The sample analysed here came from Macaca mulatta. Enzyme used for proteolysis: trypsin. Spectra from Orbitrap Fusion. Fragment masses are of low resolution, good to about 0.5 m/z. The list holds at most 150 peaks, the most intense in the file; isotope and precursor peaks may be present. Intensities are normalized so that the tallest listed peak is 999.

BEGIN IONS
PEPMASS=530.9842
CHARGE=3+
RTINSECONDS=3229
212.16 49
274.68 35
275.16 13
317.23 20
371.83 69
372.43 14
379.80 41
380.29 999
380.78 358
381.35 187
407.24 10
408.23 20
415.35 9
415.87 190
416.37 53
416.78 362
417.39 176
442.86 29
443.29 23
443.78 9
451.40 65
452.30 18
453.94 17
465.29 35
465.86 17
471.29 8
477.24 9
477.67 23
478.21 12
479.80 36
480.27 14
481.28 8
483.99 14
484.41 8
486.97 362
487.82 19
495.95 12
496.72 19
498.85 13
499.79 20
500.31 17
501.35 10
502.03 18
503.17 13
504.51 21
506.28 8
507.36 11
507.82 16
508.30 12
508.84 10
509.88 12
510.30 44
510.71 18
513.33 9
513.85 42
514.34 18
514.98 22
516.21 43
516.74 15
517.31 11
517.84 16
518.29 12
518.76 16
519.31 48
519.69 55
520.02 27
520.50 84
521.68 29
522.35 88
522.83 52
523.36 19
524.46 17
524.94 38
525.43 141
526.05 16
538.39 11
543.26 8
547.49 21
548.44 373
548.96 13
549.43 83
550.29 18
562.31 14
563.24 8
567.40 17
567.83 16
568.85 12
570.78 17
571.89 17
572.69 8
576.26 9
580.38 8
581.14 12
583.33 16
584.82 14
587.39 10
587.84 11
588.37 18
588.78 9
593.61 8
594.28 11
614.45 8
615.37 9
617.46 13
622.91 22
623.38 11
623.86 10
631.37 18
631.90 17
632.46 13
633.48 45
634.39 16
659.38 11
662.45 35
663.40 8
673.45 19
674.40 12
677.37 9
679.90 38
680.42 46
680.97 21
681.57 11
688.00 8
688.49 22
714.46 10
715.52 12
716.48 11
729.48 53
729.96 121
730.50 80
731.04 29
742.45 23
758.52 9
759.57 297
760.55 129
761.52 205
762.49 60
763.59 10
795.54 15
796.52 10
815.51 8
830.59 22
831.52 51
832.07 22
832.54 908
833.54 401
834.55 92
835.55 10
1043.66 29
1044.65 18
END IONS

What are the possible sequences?
* (tmtpro)-SQIQAPNPK(tmtpro)	secure

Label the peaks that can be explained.
380.29 is y(4)++, 415.87 is y(5)++, 416.78 is b(5)++, 451.40 is y(1)+, 452.30 is y(1)+ isotope, 479.80 is y(6)++, 520.50 is b(2)+, 521.68 is b(2)+ isotope, 522.35 is b(7)++, 525.43 is p-H2O+++, 548.44 is y(2)+, 633.48 is b(3)+, 634.39 is b(3)+ isotope, 662.45 is y(3)+, 663.40 is y(3)+ isotope, 759.57 is y(4)+, 760.55 is y(4)+ isotope, 761.52 is b(4)+, 762.49 is b(4)+ isotope, 830.59 is y(5)+, 832.54 is b(5)+, 833.54 is b(5)+ isotope, 1043.66 is b(7)+, 1044.65 is b(7)+ isotope

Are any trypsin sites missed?
The peptide contains none.